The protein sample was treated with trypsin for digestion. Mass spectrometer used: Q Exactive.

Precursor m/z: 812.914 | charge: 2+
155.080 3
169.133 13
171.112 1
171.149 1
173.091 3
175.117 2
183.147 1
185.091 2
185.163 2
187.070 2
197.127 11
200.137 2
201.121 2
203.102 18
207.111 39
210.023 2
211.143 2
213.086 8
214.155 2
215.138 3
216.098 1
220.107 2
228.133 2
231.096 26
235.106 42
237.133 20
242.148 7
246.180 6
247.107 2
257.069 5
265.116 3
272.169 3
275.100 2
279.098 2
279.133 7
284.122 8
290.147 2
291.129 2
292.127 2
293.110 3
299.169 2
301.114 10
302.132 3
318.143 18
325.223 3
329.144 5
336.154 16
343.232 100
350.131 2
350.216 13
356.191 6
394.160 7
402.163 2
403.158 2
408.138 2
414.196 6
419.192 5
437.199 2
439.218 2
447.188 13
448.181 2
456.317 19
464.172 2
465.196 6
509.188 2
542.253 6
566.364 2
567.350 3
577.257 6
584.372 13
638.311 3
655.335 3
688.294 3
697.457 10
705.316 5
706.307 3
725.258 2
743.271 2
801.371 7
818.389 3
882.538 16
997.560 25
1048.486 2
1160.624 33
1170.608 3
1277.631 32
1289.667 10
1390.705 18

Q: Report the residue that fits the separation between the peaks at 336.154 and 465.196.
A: Difference 129.042, in line with glutamate (E) (residue mass 129.043).

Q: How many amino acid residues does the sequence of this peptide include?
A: 14 residues long.

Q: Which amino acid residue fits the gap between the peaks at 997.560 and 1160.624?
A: A difference of 163.064 is observed; it matches tyrosine (Y), residue mass 163.063.

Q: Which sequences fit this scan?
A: YATEYDANIQIPVK
How sure: almost certain
Competing matches: none

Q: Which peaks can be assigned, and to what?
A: 246.18 [y2], 343.23 [y3], 456.32 [y4], 584.37 [y5], 697.46 [y6], 882.54 [y8], 997.56 [y9], 1160.62 [y10], 1289.67 [y11], 1390.71 [y12], 235.11 [b2], 336.15 [b3], 465.20 [b4], 325.22 [y3-H2O], 567.35 [y5-NH3], 318.14 [b3-H2O], 447.19 [b4-H2O], 207.11 [a2], 437.20 [a4], 155.08 [internal-AT-H2O], 169.13 [internal-PV-CO], 173.09 [internal-AT], 183.15 [internal-IP-CO], 187.07 [internal-DA], 197.13 [internal-PV], 200.14 [internal-NI-CO], 203.10 [internal-TE-CO], 211.14 [internal-IP], 213.09 [internal-TE-H2O], 214.16 [internal-IQ-CO], 228.13 [internal-NI], 231.10 [internal-TE], 242.15 [internal-IQ], 265.12 [internal-EY-CO], 275.10 [internal-EY-H2O], 279.10 [internal-YD], 284.12 [internal-ATE-H2O], 293.11 [internal-EY], 299.17 [internal-ANI], 301.11 [internal-DAN], 302.13 [internal-ATE], 350.13 [internal-YDA], 356.19 [internal-NIQ], 394.16 [internal-TEY], 408.14 [internal-EYD], 414.20 [internal-DANI], 464.17 [internal-YDAN], 509.19 [internal-TEYD]

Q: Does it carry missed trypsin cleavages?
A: No site was missed.

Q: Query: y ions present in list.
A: y2, y3, y4, y5, y6, y8, y9, y10, y11 and y12.

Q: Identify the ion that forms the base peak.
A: m/z 343.232 = y3; the last 3 residues (PVK), charge 1+.